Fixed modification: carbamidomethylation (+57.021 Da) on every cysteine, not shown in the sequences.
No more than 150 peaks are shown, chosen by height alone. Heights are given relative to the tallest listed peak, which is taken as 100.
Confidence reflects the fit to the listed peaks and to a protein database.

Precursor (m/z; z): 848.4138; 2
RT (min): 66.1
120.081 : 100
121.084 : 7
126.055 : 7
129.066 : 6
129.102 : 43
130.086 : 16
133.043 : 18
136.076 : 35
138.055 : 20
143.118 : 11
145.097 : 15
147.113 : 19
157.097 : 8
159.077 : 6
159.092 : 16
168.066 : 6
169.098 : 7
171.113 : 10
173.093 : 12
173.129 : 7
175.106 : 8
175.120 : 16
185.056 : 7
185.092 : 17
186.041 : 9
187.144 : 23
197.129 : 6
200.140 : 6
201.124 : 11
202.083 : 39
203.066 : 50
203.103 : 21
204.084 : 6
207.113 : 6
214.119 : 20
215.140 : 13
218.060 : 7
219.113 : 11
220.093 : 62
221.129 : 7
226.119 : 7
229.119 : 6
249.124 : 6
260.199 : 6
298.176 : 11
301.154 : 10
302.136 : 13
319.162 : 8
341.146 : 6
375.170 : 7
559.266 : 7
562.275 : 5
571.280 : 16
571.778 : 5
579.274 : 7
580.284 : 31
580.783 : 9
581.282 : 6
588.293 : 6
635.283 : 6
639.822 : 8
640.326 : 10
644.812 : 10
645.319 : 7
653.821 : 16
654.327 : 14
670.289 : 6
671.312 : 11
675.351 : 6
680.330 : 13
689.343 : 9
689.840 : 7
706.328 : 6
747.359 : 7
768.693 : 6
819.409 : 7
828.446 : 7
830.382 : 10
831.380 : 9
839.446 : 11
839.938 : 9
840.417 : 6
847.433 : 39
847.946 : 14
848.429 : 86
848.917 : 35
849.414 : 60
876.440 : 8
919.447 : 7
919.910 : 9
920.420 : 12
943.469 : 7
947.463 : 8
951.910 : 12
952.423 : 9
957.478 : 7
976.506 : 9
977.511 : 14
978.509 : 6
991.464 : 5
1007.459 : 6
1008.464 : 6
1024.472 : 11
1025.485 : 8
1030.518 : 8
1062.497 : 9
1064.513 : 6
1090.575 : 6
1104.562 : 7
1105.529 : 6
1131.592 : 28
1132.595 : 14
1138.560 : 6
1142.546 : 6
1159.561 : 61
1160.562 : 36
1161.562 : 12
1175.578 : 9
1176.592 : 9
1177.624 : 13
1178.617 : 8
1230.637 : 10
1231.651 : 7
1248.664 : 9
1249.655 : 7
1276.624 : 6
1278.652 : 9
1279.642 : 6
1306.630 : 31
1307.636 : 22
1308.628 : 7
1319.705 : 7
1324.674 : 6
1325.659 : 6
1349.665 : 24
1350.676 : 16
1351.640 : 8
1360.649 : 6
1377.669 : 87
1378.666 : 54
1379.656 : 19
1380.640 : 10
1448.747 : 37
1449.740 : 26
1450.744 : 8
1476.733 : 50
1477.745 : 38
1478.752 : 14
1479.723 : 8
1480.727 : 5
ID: TTLDQIRDSEFAVNS
Estimated confidence: confident, 99%
Monoisotopic mass: 1694.8111 Da | Explained intensity: 52% | Cleavages seen: 8 of 14 | Organism: Dicentrarchus labrax | Neutral mass: 1694.813 Da | Cleavage: one end was not made by the enzyme | Order taken from the database: D4-I6, R7-S9, N14-S15
Peak identities: y2 (220.09), y3 (319.16), y9 (1024.47), y12 (1380.64), y13++ (747.36), b2 (203.10), b9 (1030.52), b10 (1159.56), b10++ (580.28), b11 (1306.63), b11++ (653.82), b12 (1377.67), b12++ (689.34), b13 (1476.73), y2-H2O (202.08), y2-NH3 (203.07), y3-H2O (301.15), y3-NH3 (302.14), b2-H2O (185.09), b3-H2O (298.18), b10-H2O++ (571.28), b11-H2O++ (644.81), b12-NH3 (1360.65), b12-H2O++ (680.33), a2 (175.11), a12 (1349.67), a13 (1448.75), AV-CO internal (143.12), AV internal (171.11), TL-CO internal (187.14), TL-H2O internal (197.13), LD-CO internal (201.12), VN internal (214.12), TL internal (215.14), FA internal (219.11), LD internal (229.12), imm(F) (120.08), imm(F) 13C (121.08), b10-H2O++ 13C (571.78), b10++ 13C (580.78), b10++ 13C2 (581.28), b11-H2O++ 13C (645.32), b11++ 13C (654.33), b12++ 13C (689.84), y9 13C (1025.49), b10 13C (1160.56), b10 13C2 (1161.56), b11 13C (1307.64), b11 13C2 (1308.63), a12 13C (1350.68), b12 13C (1378.67), a13 13C (1449.74), a13 13C2 (1450.74), b13 13C (1477.75), b13 13C2 (1478.75)

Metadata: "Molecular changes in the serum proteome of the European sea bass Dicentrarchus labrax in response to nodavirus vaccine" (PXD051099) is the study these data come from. Biological source: Dicentrarchus labrax. Sample details: material: blood serum. Digested with trypsin. Instrument = Orbitrap Exploris 480.